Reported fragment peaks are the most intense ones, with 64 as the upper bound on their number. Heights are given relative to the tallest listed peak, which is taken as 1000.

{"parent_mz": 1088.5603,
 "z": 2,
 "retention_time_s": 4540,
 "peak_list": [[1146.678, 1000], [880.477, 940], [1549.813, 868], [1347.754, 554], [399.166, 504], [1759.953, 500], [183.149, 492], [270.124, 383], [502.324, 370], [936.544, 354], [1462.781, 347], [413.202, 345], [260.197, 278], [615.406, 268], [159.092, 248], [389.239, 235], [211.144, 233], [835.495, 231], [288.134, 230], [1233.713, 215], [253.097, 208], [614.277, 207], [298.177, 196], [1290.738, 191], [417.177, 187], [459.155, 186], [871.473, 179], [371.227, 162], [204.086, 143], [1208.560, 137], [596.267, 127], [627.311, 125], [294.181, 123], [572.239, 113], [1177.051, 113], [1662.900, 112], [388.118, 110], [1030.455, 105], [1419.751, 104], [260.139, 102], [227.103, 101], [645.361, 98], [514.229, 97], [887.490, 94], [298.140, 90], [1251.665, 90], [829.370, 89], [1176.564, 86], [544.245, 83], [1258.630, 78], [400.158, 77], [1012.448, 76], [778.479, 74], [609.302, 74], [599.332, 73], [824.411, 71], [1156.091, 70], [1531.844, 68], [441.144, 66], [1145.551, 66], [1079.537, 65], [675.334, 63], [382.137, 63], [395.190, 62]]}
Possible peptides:
1. WTEPISDGGSPITGYIIELK, 99%
Elemental formula: C100H154N22O32 | Calculated mass: 2175.1100 Da | Precursor mass error: -1.8 ppm | Matched intensity: 79% | From protein: non-specific serine/threonine protein kinase (PSYICH_LOCUS4557, A0A9P0CR31) | Residues: 4561-4580 | Species: Psylliodes chrysocephalus | Measured neutral mass: 2175.106 Da | Residues whose order the peaks leave open: W1-T2, P11-I12, L19-K20
Labelled peaks:
159.09 imm. W
183.15 PI-CO internal
211.14 PI internal
227.10 EP internal
260.14 a2
260.20 y2
270.12 b2-H2O
288.13 b2
298.18 PIS internal
371.23 y3-H2O
389.24 y3
399.17 b3-H2O
413.20 PISD internal
417.18 b3
502.32 y4
514.23 b4
609.30 b5-H2O
615.41 y5
627.31 b5
645.36 PITGYI internal
778.48 y6
829.37 b7
835.50 y7
871.47 y17-H2O 2+
880.48 y17 2+
936.54 y8
1012.45 b10-H2O
1030.46 b10
1146.68 y10
1233.71 y11
1290.74 y12
1347.75 y13
1462.78 y14
1549.81 y15
1662.90 y16
1759.95 y17

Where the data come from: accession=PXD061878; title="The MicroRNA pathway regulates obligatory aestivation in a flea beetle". Sample source (organism): Psylliodes chrysocephalus. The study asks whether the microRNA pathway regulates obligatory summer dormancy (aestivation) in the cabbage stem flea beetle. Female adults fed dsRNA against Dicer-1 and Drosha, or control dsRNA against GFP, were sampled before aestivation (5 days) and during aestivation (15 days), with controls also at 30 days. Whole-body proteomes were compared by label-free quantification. Experimental condition: material: whole body, adult females (pool of 4). Proteolysis: trypsin. MS instrument: Q Exactive | fragmentation: HCD.